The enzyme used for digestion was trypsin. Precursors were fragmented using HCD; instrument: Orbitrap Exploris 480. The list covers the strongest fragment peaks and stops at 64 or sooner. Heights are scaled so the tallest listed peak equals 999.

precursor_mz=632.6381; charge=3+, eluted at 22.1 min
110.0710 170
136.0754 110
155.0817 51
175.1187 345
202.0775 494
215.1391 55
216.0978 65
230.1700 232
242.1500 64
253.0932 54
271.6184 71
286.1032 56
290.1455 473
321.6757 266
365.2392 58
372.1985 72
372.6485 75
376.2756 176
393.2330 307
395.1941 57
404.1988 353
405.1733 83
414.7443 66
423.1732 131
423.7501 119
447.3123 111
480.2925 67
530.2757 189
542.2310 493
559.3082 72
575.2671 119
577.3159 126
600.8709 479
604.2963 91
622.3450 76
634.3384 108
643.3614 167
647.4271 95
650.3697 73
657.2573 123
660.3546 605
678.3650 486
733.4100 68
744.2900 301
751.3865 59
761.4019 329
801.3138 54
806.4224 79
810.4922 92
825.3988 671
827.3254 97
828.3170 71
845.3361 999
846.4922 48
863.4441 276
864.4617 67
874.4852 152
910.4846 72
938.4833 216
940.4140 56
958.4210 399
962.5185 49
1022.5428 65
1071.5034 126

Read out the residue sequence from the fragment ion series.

The precursor at m/z 632.6381 with charge 3+ has a neutral mass of 1894.892 Da.

Starting from water plus a proton (19.018), the y series reads from the C-terminus:
y1 175.1187: +156.1009 = R
y2 290.1455: +115.0268 = D
y3 405.1733: +115.0278 = D
y4 542.2310: +137.0577 = H
y5 657.2573: +115.0263 = D
y6 744.2900: +87.0327 = S
y7 845.3361: +101.0461 = T
y8 958.4210: +113.0849 = L/I
y9 1071.5034: +113.0824 = L/I
Subtract the last y ion from the whole peptide (MH+): 824.40 = a gap of unknown composition

Start at 1.007 (a proton) and follow the b series from the N-terminus:
b1 393.2330: +392.2257 = Y with the terminal +229.16
b3 577.3159: +184.0829 = maybe P + S; order not shown
b4 678.3650: +101.0491 = T
b5 825.3988: +147.0338 = M(+15.99)
b6 938.4833: +113.0845 = L/I

That gives [+229.1629]-Y{184.0829}TM[+15.9949]LLTSDHDDR; these steps do not settle the rest. L is written for L/I.

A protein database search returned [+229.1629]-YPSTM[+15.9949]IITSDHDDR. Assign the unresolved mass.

184.0829 = PS (calculated 184.085)
Peptide mass: 1894.893 Da (calculated).

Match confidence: confident
Peak identities: 845.3361 = y7, 825.3988 = b5, 660.3546 = b4-H2O, 542.2310 = y4, 678.3650 = b4, 290.1455 = y2, 958.4210 = y8, 175.1187 = y1, 761.4019 = b5-CH4SO, 393.2330 = b1, 744.2900 = y6, 230.1700 = cleaved tag, 938.4833 = b6, 110.0710 = immonium H, 874.4852 = b6-CH4SO, 423.1732 = y7 2+, 577.3159 = b3, 1071.5034 = y9, 657.2573 = y5, 136.0754 = immonium Y, 827.3254 = y7-H2O, 405.1733 = y3, 372.6485 = y6 2+, 650.3697 = a4, 910.4846 = a6, 559.3082 = b3-H2O, 271.6184 = y4 2+, 828.3170 = y7-NH3, 365.2392 = a1, 940.4140 = y8-H2O, 215.1391 = internal-IT, 253.0932 = internal-DH